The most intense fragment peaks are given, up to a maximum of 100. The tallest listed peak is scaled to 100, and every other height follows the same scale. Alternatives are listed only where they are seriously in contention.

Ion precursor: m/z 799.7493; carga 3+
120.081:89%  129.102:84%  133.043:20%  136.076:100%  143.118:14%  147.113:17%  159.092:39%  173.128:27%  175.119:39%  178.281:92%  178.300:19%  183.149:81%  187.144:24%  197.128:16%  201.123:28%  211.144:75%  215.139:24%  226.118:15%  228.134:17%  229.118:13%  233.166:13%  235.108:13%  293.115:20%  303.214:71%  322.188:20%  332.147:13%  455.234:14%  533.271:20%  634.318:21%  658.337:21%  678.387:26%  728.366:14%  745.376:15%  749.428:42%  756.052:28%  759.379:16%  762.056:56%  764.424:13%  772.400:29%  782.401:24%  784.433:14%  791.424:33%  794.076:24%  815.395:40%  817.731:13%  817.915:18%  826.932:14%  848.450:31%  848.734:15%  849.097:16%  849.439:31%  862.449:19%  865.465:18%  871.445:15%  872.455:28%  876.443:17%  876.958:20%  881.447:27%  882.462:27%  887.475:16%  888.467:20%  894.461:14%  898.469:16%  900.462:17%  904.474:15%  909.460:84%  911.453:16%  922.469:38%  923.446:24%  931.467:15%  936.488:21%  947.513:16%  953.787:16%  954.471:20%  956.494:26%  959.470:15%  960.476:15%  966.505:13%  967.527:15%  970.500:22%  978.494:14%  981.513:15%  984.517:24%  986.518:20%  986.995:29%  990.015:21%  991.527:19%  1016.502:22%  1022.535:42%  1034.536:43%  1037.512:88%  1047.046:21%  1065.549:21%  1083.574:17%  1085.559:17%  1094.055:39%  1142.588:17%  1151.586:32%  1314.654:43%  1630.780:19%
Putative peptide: LPLTETISEVYELC(cam)AFLDKR
How sure: firm
Mods: carbamidomethylation on C14; Formula: C108H173N25O34S; Monoisotopic mass: 2396.2297 Da; Error: -1.5 ppm; Bonds covered: 15 of 19; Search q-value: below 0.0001; From protein: BTB/POZ domain-containing protein KCTD19 (Kctd19, Q562E2); Protein positions: 337-356; Taxon: Mus musculus
Peak assignments:
ion	m/z
Y immonium	136.08
F immonium	120.08
y17 2+	1037.51
y7	909.46
a2	183.15
b2	211.14
y2	303.21
y19 3+	762.06
y10	1314.65
y6	749.43
y8	1022.54
y13 2+	815.40
y18 2+	1094.06
y1	175.12
y15 2+	922.47
y9	1151.59
y16 2+	987.00
internal IS	201.12
internal IS-CO	173.13
y5	678.39
internal LT	215.14
p-NH3 3+	794.08
internal LT-CO	187.14
b9	984.52
internal YE	293.12
C(cam) immonium	133.04
b14-H2O	1630.78
b10	1083.57
y18-NH3 2+	1085.56
y19 2+	1142.59
internal LT-H2O	197.13
y7 2+	455.23
internal EV	229.12
b9-H2O	966.51
internal TET	332.15

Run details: Organism of origin: Mus musculus. Adult mouse testis lysate in nondenaturing buffer; IP with anti-SMG6, anti-SMG7 or rabbit IgG on Dynabeads Protein G; washed; nanoLC (C18, 30 min gradient) Orbitrap MS with HCD data-dependent acquisition. Recorded for this sample: material: chromatoid body from testis; genotype: control (Smg6 floxed, Ngn3-Cre negative); extract: DDX4 immunoprecipitation (chromatoid body isolation). The protease used was trypsin. Instrument: LTQ Orbitrap Elite (fragmentation by HCD).